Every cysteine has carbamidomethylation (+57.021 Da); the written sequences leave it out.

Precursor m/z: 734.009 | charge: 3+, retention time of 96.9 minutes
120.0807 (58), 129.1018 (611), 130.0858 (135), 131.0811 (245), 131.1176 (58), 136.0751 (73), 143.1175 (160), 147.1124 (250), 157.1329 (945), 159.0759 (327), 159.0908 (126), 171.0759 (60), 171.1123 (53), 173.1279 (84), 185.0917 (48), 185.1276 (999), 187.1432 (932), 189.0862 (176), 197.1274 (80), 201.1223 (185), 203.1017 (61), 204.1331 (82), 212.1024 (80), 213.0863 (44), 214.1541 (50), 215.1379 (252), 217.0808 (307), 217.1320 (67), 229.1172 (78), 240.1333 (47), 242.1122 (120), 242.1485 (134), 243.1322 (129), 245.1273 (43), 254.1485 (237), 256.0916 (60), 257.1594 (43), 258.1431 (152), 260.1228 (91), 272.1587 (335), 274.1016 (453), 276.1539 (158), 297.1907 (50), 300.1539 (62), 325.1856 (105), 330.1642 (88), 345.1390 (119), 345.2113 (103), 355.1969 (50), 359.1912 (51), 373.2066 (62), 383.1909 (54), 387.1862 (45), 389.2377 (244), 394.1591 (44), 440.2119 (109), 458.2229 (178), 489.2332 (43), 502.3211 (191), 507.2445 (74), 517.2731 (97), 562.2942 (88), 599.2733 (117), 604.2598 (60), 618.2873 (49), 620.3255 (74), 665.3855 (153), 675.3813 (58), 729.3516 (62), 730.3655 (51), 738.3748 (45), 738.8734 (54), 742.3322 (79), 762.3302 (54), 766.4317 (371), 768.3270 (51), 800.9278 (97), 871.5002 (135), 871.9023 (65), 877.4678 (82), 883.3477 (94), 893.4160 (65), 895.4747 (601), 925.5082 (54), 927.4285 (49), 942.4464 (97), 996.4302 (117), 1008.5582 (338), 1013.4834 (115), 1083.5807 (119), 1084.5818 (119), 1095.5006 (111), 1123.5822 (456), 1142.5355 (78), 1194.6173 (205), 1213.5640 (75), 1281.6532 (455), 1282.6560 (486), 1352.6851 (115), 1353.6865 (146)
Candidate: SELQASLEEAEASLE(+14.02)HEEGK - doubtful, 35%
Precursor neutral mass: 2199.005 Da
Annotated peaks: 129.1018 (y1-H2O), 130.0858 (y1-NH3), 147.1124 (y1), 189.0862 (a2), 204.1331 (y2), 217.0808 (b2), 330.1642 (b3), 440.2119 (b4-H2O), 458.2229 (b4), 507.2445 (y9++), 599.2733 (y5), 742.3322 (y6), 871.9023 (y16++), 942.4464 (y8), 1013.4834 (y9), 1142.5355 (y10), 1213.5640 (y11)

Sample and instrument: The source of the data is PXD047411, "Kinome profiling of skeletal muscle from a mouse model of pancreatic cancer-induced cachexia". Sample source (organism): Mus musculus. The study examines how pancreatic cancer-induced cachexia changes the active kinome of skeletal muscle. Mice received orthotopic pancreatic cancer cells or a sham surgery. Quadriceps muscle was collected when tumour-bearing mice showed cachexia and was profiled by kinase inhibitor bead enrichment and LC-MS/MS. Proteins were proteolysed with trypsin. The instrument was Q Exactive HF, and the fragmentation method was HCD.